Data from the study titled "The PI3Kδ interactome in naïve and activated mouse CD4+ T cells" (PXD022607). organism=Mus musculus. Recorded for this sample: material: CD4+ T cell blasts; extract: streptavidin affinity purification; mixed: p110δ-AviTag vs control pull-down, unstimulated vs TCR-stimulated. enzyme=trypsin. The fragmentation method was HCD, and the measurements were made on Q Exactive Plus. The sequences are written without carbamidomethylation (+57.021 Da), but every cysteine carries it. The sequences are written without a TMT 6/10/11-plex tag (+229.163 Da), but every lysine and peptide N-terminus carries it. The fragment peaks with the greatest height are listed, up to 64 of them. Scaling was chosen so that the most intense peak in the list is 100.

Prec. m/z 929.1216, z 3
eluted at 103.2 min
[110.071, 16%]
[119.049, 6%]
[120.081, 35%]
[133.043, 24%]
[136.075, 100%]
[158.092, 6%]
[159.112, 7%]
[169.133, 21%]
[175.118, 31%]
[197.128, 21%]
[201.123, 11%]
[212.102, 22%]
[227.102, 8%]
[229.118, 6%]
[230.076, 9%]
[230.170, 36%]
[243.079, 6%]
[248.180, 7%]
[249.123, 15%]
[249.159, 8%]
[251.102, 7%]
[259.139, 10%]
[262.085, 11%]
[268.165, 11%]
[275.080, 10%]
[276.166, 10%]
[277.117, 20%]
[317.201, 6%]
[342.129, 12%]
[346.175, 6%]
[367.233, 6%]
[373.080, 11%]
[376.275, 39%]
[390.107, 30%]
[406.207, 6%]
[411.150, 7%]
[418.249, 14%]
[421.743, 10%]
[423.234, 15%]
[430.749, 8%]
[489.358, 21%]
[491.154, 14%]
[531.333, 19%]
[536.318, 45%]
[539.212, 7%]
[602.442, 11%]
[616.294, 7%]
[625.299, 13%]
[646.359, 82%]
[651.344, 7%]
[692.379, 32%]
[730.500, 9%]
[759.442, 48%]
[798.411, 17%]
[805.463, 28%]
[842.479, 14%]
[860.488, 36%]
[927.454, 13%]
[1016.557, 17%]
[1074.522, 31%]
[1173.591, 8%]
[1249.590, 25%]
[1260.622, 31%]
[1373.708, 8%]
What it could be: {"STIDLTCNDYISVFEFDIFTR": 0.99}
Elemental formula: C123[13C]4H190N27[15N]O40S; Explained intensity: 68%; Backbone bonds with an ion: 18 of 20; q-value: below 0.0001; Neutral mass: 2784.343 Da; Order not shown by the fragments: C7-D9
Fragment assignments: 120.08 is imm(F); 133.04 is imm(C(cam)); 136.08 is imm(Y); 158.09 is y1-NH3; 175.12 is y1; 201.12 is IS internal; 229.12 is ID internal; 230.08 is ND internal; 230.17 is tag ion; 249.12 is FT internal; 259.14 is y2-NH3; 262.09 is TC internal; 275.08 is CN internal; 276.17 is y2; 277.12 is FE internal; 317.20 is b1; 390.11 is CND internal; 406.21 is y3-NH3; 418.25 is b2; 423.23 is y3; 491.15 is TCND internal; 531.33 is b3; 536.32 is y4; 539.21 is FEFD internal; 646.36 is b4; 651.34 is y5; 759.44 is b5; 798.41 is y6; 842.48 is b6-H2O; 860.49 is b6; 927.45 is y7; 1074.52 is y8; 1173.59 is y9; 1249.59 is b9; 1260.62 is y10; 1373.71 is y11